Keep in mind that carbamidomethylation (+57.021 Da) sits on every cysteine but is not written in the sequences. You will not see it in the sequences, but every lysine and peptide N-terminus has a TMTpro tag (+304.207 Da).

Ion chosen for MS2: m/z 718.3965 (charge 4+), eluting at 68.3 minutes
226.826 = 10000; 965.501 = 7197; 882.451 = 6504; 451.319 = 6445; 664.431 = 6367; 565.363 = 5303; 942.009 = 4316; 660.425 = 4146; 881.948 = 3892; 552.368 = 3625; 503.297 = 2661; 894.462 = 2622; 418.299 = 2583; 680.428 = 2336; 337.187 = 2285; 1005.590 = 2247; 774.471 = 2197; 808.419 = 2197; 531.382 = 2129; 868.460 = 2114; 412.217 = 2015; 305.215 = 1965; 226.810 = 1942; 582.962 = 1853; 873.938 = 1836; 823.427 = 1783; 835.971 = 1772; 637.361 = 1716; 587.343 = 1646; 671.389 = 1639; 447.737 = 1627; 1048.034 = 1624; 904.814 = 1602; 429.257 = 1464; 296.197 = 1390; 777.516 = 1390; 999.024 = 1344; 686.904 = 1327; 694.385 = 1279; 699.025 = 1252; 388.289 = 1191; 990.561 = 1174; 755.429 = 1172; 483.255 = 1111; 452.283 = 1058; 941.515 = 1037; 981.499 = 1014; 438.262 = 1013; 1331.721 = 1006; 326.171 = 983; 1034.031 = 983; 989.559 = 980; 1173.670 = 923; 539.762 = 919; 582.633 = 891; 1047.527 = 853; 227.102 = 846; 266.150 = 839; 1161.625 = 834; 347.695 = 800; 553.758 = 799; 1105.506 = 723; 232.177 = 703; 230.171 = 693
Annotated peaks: y1 (451.319) | y2 (565.363) | y3 (664.431) | y4 (777.516) | y13^2 (941.515) | b1 (418.299) | b2 (531.382) | b3 (660.425) | b4 (774.471) | b6 (989.559) | b11^2 (808.419) | b12^2 (881.948) | b15^2 (1047.527) | tag ion (305.215) | b12^2 isotope (882.451) | b6 isotope (990.561) | b15^2 isotope (1048.034)
Sequence: LLENTNPDEERFPPHIVNK, secure, 99%
Formula: C116[13C]14H206N30[15N]4O38; Backbone bonds with an ion: 11 of 18; From protein: Cyclic nucleotide-binding domain-containing protein (Bd2098, Q6MLB6); Protein positions: 115-133; Taxon: Bdellovibrio bacteriovorus; Residues whose order the peaks leave open: T5-N6, P7-R11, P13-H15

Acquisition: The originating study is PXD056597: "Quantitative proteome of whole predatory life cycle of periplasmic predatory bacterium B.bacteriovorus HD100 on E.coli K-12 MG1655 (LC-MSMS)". Species sampled: Bdellovibrio bacteriovorus HD100. Digested with trypsin. The instrument was Orbitrap Fusion Lumos.